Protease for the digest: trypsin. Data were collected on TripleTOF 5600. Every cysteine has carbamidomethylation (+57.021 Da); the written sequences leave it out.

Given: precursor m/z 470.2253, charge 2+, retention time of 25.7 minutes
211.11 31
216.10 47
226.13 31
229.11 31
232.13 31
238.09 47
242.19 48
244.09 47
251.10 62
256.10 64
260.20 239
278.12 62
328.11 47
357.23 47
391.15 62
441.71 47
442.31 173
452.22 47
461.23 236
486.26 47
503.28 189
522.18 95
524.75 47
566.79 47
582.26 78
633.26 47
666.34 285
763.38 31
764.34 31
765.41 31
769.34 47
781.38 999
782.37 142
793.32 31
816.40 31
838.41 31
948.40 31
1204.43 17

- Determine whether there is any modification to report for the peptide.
  The answer is no.

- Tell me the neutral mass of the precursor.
  938.436 Da [(m/z − 1.00728) × 2].

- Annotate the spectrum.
  * 260.20 = y(2) +LK
* 503.28 = y(4) +NE
* 666.34 = y(5) +Y
* 781.38 = y(6) +D
* 441.71 = y(7)++ +T
* 793.32 = b(7)
* 486.26 = y(4)-NH3
* 764.34 = y(6)-NH3
* 461.23 = prec-H2O++
* 216.10 = internal NE-CO
* 244.09 = internal NE

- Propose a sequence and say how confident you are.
  1) GTDYNELK (firm, 99%)

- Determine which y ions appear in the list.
  y2, y4, y5, y6 and y7.

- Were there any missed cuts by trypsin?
  No.